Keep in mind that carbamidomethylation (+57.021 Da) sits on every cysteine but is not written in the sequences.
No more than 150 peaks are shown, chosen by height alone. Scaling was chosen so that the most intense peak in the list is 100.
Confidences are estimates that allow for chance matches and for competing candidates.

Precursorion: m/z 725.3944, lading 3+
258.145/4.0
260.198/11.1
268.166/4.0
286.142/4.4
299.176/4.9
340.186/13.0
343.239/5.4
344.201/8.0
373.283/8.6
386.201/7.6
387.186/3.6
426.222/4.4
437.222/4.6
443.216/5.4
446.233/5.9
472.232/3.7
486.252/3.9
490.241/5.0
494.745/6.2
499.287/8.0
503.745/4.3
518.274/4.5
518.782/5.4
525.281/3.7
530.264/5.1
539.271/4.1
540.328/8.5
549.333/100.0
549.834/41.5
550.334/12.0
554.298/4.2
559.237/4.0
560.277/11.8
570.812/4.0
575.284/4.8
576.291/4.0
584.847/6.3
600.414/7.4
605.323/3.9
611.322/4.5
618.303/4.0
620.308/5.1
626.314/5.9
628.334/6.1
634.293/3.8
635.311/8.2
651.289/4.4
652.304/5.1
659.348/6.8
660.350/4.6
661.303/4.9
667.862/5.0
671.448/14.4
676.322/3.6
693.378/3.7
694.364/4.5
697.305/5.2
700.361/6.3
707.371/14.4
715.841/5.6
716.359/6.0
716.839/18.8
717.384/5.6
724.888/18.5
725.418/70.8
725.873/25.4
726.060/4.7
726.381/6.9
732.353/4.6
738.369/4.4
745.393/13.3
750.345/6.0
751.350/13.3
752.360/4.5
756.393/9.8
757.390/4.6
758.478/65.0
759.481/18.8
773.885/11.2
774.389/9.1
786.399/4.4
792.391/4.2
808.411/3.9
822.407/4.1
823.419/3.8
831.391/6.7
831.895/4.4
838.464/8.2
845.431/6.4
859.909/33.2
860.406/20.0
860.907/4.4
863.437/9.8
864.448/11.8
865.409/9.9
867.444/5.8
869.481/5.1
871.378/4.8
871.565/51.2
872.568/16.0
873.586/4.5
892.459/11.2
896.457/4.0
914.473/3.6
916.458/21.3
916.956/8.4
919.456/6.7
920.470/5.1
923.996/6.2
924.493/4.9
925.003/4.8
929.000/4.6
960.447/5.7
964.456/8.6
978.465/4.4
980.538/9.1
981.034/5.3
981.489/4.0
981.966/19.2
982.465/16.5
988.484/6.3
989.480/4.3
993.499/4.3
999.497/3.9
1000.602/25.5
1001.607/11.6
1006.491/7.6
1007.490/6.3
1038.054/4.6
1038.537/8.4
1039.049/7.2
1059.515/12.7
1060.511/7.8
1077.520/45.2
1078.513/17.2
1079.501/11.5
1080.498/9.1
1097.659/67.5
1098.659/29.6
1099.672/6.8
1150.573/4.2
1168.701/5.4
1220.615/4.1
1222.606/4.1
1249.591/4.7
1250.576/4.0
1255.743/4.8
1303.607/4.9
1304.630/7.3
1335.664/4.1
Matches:
1. VDIDGKQYSAPEISAQVLLK - confident, 99%
Formula: C97H160N24O32; Calculated monoisotopic mass: 2173.1630 Da; Error: -0.8 ppm; Intensity explained: 48%; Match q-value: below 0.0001; Protein: Chaperone protein DnaK (dnaK, A0AAE6KSK2); Taxon: Myxococcus xanthus; Order not fixed by the main ion series: G5-K6, Q16-V17, L19-K20
Ions assigned: y2+ 260.198, internal IDG 286.142, internal PEI 340.186, y3+ 373.283, b4+ 443.216, b9-H2O++ 494.745, b9++ 503.745, b10-H2O++ 530.264, b10++ 539.271, y10-H2O++ 540.328, y10++ 549.333, y10++ isotope 549.834, y10++ 2nd isotope 550.334, y11++ 584.847, y5+ 600.414, internal PEISAQ 626.314, b6+ 628.334, b12++ 652.304, y6+ 671.448, b7-H2O+ 738.369, b7+ 756.393, b7+ isotope 757.390, y7+ 758.478, y7+ isotope 759.481, y8+ 871.565, y8+ isotope 872.568, b17-H2O++ 892.459, b8+ 919.456, y17++ 923.996, y17++ isotope 924.493, y17++ 2nd isotope 925.003, y18++ 980.538, y18++ isotope 981.034, b9-H2O+ 988.484, b9-H2O+ isotope 989.480, y9+ 1000.602, y9+ isotope 1001.607, b9+ 1006.491, b9+ isotope 1007.490, y19++ 1038.054, b10-H2O+ 1059.515, b10-H2O+ isotope 1060.511, b10+ 1077.520, y10+ 1097.659, y10+ isotope 1098.659, y10+ 2nd isotope 1099.672, y11+ 1168.701, y12+ 1255.743, b12+ 1303.607

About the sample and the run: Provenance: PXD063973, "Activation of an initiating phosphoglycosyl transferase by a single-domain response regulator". Sample source (organism): Myxococcus xanthus DK 1622. Recorded for this sample: strain: DK1622 background; material: cells. Proteins were digested with trypsin. MS instrument: Orbitrap Exploris 480 | fragmentation: HCD.